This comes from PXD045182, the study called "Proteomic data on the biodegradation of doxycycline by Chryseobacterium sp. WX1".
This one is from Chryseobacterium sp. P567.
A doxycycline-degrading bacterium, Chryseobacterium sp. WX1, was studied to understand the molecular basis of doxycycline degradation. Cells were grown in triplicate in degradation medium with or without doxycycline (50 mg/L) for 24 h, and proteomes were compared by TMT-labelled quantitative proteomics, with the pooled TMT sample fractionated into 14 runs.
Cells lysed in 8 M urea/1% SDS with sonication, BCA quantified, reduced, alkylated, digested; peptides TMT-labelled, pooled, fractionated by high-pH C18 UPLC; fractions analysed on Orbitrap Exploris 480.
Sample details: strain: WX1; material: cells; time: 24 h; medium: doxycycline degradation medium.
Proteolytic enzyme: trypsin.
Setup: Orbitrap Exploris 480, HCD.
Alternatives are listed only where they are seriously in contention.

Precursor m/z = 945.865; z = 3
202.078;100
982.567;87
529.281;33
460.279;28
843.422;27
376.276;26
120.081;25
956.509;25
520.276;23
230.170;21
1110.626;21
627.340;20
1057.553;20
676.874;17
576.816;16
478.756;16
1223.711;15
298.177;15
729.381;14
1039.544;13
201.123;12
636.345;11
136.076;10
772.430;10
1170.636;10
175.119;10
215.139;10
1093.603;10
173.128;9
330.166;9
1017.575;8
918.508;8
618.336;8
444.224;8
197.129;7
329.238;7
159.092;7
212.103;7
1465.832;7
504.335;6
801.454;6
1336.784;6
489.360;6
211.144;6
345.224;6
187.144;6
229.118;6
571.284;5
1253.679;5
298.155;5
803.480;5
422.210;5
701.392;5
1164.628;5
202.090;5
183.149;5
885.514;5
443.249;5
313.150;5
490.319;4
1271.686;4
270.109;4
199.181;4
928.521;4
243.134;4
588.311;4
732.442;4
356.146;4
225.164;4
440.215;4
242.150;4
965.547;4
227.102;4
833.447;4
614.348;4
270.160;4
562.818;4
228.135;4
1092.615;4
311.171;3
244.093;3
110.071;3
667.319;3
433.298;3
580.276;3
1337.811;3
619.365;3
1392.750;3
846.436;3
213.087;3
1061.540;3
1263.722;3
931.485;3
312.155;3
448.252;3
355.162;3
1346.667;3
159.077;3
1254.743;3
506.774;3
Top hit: [TMT6plex]-VMPGDNLTITVELLQPIALNEGLR
How sure: 99%
PTMs: a TMT 6/10/11-plex tag on the N-terminus | Matched intensity: 41% | Backbone bonds with an ion: 20 of 23 | Neutral mass: 2834.573 Da | Residues whose order the peaks leave open: P3-G4, N20-E21, G22-L23
Ion assignments: 175.119 -> y1+, 345.224 -> y3+, 588.311 -> y5+, 701.392 -> y6+, 772.430 -> y7+, 885.514 -> y8+, 982.567 -> y9+, 1110.626 -> y10+, 1223.711 -> y11+, 1336.784 -> y12+, 1465.832 -> y13+, 329.238 -> b1+, 460.279 -> b2+, 614.348 -> b4+, 729.381 -> b5+, 843.422 -> b6+, 956.509 -> b7+, 1057.553 -> b8+, 1170.636 -> b9+, 1271.686 -> b10+, 571.284 -> y5-NH3+, 965.547 -> y9-NH3+, 1092.615 -> y10-H2O+, 1093.603 -> y10-NH3+, 1039.544 -> b8-H2O+, 1253.679 -> b10-H2O+, 270.109 -> int(PGD), 312.155 -> int(TVE-H2O), 330.166 -> int(TVE), 443.249 -> int(ITVE), 230.170 -> cleaved tag